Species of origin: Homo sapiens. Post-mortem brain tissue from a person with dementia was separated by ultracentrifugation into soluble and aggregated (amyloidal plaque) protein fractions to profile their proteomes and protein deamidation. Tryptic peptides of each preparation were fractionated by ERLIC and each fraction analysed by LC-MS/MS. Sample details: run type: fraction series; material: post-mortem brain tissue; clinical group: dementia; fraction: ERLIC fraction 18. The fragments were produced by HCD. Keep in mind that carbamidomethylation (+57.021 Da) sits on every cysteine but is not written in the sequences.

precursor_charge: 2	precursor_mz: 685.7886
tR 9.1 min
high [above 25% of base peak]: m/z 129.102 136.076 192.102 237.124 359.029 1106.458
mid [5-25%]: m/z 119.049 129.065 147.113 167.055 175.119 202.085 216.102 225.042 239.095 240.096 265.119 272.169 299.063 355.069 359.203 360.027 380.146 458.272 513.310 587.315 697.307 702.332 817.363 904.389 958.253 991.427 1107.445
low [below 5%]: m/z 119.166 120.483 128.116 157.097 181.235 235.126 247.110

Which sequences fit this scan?
YTDSSDDEVSPR, 0.99

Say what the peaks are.
136.076 (Y immonium), 175.119 (y1), 237.124 (a2), 247.110 (b2-H2O), 265.119 (b2), 272.169 (y2), 359.203 (y3), 380.146 (b3), 458.272 (y4), 587.315 (y5), 702.332 (y6), 817.363 (y7), 904.389 (y8), 991.427 (y9), 1106.458 (y10)

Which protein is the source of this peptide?
S-adenosylhomocysteine hydrolase-like protein 1 (AHCYL1, O43865), residues 81 to 92.

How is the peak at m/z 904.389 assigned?
m/z 904.389 is labelled y8, which refers to the last 8 residues (SDDEVSPR), charge 1+.